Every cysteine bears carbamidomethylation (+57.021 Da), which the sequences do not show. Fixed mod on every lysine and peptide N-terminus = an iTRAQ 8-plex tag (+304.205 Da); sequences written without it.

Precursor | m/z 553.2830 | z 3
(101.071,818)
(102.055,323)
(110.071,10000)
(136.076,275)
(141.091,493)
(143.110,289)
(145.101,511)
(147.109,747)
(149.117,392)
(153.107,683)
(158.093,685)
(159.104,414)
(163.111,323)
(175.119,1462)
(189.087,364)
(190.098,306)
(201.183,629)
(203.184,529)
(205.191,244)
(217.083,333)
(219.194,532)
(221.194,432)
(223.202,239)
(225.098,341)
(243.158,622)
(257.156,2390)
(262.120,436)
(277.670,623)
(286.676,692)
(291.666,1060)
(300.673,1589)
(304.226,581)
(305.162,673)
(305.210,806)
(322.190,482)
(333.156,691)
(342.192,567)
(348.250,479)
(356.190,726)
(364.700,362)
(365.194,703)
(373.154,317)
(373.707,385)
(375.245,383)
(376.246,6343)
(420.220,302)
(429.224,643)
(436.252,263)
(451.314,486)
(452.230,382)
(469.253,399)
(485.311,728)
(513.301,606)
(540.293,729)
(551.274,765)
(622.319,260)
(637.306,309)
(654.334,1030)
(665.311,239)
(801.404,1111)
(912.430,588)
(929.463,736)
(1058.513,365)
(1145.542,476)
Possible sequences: {"AHSEQFNAFFR": "confident"}
Elemental formula: C69[13C]7H108N21[15N]O20; Explained intensity: 76%; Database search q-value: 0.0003; Precursor neutral mass: 1656.827 Da; Residues whose order the peaks leave open: none
Annotation: imm(Q) (101.071), imm(E) (102.055), imm(H) (110.071), y1-NH3 (158.093), y1 (175.119), internal SE-CO (189.087), internal SE (217.083), internal HS (225.098), b2++ (257.156), internal FN (262.120), b3-H2O++ (291.666), b3++ (300.673), y2-NH3 (305.162), whole tag (305.210), y2 (322.190), internal FNA (333.156), a1 (348.250), b4-H2O++ (356.190), b4++ (365.194), b1 (376.246), b5-H2O++ (420.220), b5++ (429.224), y3-NH3 (452.230), y3 (469.253), a2 (485.311), b2 (513.301), y4 (540.293), b7-NH3++ (551.274), y5-NH3 (637.306), y5 (654.334), y6 (801.404), y7-NH3 (912.430), y7 (929.463), y8 (1058.513), y9 (1145.542)

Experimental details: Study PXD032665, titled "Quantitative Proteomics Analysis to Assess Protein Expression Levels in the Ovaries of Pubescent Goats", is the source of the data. Species of origin: Capra hircus. The sample: strain: Anhui white goat; material: ovary; itraq mix: prepubertal and pubertal ovaries. Digestion protease: trypsin. Note that the instrument was Q Exactive HF.